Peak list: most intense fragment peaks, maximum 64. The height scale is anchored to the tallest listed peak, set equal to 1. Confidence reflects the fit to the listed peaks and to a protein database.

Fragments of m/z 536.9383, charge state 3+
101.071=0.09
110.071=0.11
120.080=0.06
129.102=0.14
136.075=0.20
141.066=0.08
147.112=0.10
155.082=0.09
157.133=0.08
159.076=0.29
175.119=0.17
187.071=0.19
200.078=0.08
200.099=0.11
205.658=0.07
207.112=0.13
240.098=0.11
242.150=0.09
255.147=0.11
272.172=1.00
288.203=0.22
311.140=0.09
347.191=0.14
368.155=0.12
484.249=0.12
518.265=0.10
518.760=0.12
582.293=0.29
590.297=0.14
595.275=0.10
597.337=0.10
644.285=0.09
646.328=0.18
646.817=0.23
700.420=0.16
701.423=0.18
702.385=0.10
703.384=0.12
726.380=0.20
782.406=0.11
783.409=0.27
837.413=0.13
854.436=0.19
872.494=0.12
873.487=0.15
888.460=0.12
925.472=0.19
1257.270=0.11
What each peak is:
y1 +K 147.11
y3 +AE 347.19
y4 +H 484.25
y5 +L 597.34
y6 +E 726.38
y7 +Q 854.44
y8 +A 925.47
b2 +DA 187.07
y1-18 129.10
y7-17 837.41
y9-18(2+) 518.27
y9-17(2+) 518.76
y10-18(2+) 582.29
y11-18(2+) 646.33
y11-17(2+) 646.82
a2 159.08
Q immonium 101.07
H immonium 110.07
Sequences that fit:
* DALQQQAQELHAEK, probability 99%
PTMs: none; Molecular formula: C67H109N21O25; Calculated mass: 1607.7903 Da; Precursor error: +1.7 ppm; Share of listed intensity explained: 39%; Bond coverage: 8 of 13; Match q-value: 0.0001; Protein: Uncharacterized protein (TGME49_258970, S8F418); Organism: Toxoplasma gondii; Precursor neutral mass: 1607.793 Da

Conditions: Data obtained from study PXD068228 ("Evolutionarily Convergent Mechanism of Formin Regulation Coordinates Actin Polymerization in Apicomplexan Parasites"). Sampled organism(s): Toxoplasma gondii ME49. Sample conditions: strain: ME49; extract: in-gel tryptic digest. Proteins were digested with trypsin. Mass spectrometer used: Orbitrap Eclipse.